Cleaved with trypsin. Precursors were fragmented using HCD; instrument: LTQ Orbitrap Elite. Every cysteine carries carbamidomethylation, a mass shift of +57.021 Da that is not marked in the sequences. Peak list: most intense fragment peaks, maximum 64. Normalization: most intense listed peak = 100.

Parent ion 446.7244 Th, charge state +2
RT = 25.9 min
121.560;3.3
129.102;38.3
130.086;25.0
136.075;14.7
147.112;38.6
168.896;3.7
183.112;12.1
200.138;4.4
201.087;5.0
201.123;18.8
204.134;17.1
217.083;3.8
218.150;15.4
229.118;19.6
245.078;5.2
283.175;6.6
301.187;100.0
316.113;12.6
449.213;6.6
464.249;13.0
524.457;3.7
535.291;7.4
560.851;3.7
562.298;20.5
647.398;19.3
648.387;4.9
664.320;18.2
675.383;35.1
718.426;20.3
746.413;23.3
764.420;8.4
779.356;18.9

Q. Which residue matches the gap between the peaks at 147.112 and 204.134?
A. The gap amounts to 57.022; the matching residue is glycine (G) at residue mass 57.021.

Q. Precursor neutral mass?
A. 891.434 Da, which is the difference m/z − 1.00728 multiplied by 2.

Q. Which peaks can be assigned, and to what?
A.
y3	301.187
y1	147.112
y1-18	129.102
y1-17	130.086
b2	229.118
y7	779.356
a2	201.123
y2	204.134
imm. Y	136.075
y4	464.249
internal-DEA	316.113
y5	535.291
y3-18	283.175
internal-DE	245.078
internal-EA	201.087
internal-DE-28	217.083

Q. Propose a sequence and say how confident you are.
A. LDEAYPGK
P(correct): 0.99

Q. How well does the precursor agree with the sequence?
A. Compared with the calculated m/z (446.7242), the error amounts to +0.5 ppm.

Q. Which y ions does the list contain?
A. y1, y2, y3, y4, y5 and y7.

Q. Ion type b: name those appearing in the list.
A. b2.

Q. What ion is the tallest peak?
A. What appears at m/z 301.187 is y3, namely the last 3 residues (PGK), charge 1+.